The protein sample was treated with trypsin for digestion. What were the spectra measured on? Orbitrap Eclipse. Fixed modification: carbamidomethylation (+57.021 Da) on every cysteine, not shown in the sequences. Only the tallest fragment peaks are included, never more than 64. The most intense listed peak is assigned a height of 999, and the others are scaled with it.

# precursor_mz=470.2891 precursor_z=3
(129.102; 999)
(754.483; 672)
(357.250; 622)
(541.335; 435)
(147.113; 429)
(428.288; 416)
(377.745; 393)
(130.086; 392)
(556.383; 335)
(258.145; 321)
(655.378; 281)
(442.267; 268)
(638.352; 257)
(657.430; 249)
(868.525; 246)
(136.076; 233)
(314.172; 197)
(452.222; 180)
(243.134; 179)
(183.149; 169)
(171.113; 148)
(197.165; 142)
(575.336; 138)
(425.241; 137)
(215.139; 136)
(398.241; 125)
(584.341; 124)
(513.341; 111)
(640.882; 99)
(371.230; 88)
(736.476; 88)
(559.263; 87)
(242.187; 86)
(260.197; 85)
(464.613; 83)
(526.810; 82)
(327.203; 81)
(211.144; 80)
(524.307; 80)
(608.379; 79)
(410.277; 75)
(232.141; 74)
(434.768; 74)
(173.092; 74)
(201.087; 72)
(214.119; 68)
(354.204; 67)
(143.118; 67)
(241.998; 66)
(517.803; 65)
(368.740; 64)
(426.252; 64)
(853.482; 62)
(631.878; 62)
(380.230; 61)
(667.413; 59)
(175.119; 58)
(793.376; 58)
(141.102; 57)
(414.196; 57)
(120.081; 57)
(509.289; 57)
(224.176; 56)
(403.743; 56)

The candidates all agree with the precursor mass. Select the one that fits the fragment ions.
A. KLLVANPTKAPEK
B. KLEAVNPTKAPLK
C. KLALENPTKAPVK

B: KLEAVNPTKAPLK.

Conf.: almost certain
Interpreted peaks:
y1: 147.113
y2: 260.197
y3: 357.250
y4: 428.288
y5: 556.383
y6: 657.430
y7: 754.483
y7^2+: 377.745
y8: 868.525
y8^2+: 434.768
y11^2+: 584.341
y12^2+: 640.882
b2: 242.187
b3: 371.230
b4: 442.267
b5: 541.335
b6: 655.378
b8: 853.482
b10^2+: 526.810
b11^2+: 575.336
b12^2+: 631.878
y1-18: 129.102
y1-17: 130.086
y4-18: 410.277
y7-18: 736.476
y7-18^2+: 368.740
y8-17^2+: 426.252
b2-18: 224.176
b3-17: 354.204
b4-17: 425.241
b5-17: 524.307
b6-17: 638.352
b10-18^2+: 517.803
a5: 513.341
p-17^3+: 464.613
int(AV-28): 143.118
int(AV): 171.113
int(EA-28): 173.092
int(PL-28): 183.149
int(EA): 201.087
int(PL): 211.144
int(VN): 214.119
int(LE-28): 215.139
int(LE): 243.134
int(LEA): 314.172
int(PTK): 327.203
int(PTKA): 398.241
int(EAVN): 414.196
int(PTKAPL): 608.379